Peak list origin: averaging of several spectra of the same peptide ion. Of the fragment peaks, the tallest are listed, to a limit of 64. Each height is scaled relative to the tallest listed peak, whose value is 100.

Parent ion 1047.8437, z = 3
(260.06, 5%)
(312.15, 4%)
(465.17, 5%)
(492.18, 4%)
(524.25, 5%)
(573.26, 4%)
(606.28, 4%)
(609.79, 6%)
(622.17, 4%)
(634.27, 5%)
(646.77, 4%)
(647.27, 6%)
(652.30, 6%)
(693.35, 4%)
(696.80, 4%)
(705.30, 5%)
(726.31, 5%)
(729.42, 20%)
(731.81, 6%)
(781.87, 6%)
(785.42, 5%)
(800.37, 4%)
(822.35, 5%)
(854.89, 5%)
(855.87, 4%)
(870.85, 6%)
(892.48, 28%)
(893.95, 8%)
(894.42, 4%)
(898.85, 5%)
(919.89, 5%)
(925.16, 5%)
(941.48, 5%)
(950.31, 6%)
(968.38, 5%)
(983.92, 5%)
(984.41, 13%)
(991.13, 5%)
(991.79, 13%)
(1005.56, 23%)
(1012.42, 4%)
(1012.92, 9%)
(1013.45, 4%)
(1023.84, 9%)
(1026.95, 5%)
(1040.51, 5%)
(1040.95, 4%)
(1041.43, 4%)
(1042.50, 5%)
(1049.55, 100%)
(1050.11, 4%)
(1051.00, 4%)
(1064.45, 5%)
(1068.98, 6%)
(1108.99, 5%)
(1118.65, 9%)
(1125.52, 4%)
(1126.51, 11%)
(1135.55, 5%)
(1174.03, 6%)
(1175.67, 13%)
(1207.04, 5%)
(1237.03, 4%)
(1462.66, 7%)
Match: VAPNMPQHQAC[Carbamidomethyl]LDVM[Oxidation]EEGILYGGQAGVLK
Estimated probability: 85%
Modified residues: carbamidomethylation on C11 and oxidation on M15
Calculated mass: 3140.5093 Da
Backbone bonds with an ion: 8 of 28
Order not shown by the fragments: V1-A2, P3-D13, V14-M15, G22-K29
Labelled peaks: [(729.42, "y8"), (892.48, "y9"), (1005.56, "y10"), (1118.65, "y11"), (1175.67, "y12"), (991.13, "y27+++"), (1462.66, "b13"), (731.81, "b13++"), (854.89, "b15++"), (983.92, "b17++"), (1012.42, "b18++"), (1068.98, "b19++"), (1125.52, "b20++"), (1207.04, "b21++"), (781.87, "y15-H2O++"), (705.30, "internal-PNMPQH"), (1012.92, "b18++ iso1")]

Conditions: Sample species: Zea mays. The fragmentation method was CID.